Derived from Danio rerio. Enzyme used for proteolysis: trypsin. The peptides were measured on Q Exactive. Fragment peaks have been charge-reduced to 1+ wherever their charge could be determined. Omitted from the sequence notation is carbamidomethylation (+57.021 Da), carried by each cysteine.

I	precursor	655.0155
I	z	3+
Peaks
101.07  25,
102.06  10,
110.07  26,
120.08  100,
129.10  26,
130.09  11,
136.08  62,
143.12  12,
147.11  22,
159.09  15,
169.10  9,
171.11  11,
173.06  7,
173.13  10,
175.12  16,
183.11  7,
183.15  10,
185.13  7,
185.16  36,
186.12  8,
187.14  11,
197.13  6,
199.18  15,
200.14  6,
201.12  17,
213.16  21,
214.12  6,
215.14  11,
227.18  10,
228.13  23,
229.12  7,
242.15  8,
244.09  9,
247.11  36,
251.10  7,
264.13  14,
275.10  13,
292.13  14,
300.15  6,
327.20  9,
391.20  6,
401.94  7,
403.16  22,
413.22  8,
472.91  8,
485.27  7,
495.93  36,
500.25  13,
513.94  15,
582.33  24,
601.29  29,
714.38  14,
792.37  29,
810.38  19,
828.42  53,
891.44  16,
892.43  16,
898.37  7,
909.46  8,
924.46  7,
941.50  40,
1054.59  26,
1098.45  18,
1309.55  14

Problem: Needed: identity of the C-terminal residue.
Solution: Lysine, i.e. K.

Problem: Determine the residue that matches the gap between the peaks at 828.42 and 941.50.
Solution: gap=113.08; residue=leucine or isoleucine (L/I); residue mass=113.08

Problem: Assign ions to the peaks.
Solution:
136.08  imm. Y
828.42  y7
941.50  y8
185.16  internal-VL-CO
601.29  y5
792.37  b6-H2O
129.10  y1-H2O
1054.59  y9
110.07  imm. H
101.07  a1
228.13  internal-LN
147.11  y1
403.16  b3-NH3
213.16  internal-VL
810.38  b6
892.43  b7-NH3
891.44  b7-H2O
199.18  internal-LL-CO
714.38  y6
292.13  b2
264.13  a2
500.25  y4
275.10  b2-NH3
215.14  internal-LT
130.09  y1-NH3
187.14  internal-LT-CO
227.18  internal-LL
102.06  imm. E
327.20  internal-LNV
186.12  internal-NV-CO
413.22  y3
909.46  b7
924.46  y8-NH3
391.20  internal-YLN
214.12  internal-NV
200.14  internal-LN-CO
197.13  internal-LT-H2O

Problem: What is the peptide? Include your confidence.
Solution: QYQYLNVLLNLTSHEK (99%)

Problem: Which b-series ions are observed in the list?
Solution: b2, b6 and b7.

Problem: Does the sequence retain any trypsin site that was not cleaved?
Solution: No missed sites.